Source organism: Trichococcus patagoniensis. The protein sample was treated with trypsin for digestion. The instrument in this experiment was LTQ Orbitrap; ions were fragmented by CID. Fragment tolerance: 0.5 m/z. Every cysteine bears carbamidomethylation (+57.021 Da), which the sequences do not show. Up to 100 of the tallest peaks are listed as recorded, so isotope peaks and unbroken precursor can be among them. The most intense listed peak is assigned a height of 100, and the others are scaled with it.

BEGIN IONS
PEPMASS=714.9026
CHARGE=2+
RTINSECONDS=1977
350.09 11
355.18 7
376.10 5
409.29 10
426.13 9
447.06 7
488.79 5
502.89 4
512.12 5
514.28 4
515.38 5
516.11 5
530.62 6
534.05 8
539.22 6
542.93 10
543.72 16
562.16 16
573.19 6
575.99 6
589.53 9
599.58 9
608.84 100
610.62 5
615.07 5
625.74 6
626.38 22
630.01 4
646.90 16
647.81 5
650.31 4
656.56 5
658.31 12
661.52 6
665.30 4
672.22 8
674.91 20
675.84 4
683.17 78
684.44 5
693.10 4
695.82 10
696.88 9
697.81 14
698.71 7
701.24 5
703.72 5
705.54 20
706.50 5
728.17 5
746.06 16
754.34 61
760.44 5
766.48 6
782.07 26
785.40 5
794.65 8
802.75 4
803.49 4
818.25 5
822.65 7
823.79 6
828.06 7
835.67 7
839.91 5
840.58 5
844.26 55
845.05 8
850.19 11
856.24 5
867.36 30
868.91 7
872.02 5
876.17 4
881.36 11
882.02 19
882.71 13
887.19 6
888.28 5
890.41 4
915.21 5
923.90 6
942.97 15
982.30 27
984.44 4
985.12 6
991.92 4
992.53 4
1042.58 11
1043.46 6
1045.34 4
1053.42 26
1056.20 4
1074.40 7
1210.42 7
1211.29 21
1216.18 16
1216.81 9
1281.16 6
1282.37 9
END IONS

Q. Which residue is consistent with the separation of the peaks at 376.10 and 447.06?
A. Gap of 70.96 observed, consistent with residue mass 71.04 for alanine (A).

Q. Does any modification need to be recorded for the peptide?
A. No, there is none to report.

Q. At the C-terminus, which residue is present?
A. K (lysine).

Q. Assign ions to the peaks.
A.
- 355.18: y3 +HAK
- 426.13: y4 +A
- 539.22: y5 +I
- 626.38: y6 +S
- 683.17: y7 +G
- 754.34: y8 +A
- 867.36: y9 +I
- 982.30: y10 +D
- 1053.42: y11 +A
- 608.84: y12^2 +Y
- 658.31: y13^2 +V
- 376.10: b3 +LVY
- 447.06: b4 +A
- 562.16: b5 +D
- 746.06: b7 +IA
- 890.41: b9 +GS
- 1074.40: b11 +IA
- 1211.29: b12 +H
- 1282.37: b13 +A
- 850.19: y9-NH3
- 728.17: b7-H2O
- 534.05: a5
- 705.54: precursor-H2O^2

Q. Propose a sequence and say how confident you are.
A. LVYADIAGSIAHAK
Conf.: 99%

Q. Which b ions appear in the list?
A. b3, b4, b5, b7, b9, b11, b12 and b13.

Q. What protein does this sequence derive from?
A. Argininosuccinate lyase (argH, A0A2T5IPF2), residues 29 to 42.

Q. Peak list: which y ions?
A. y3, y4, y5, y6, y7, y8, y9, y10, y11, y12 and y13.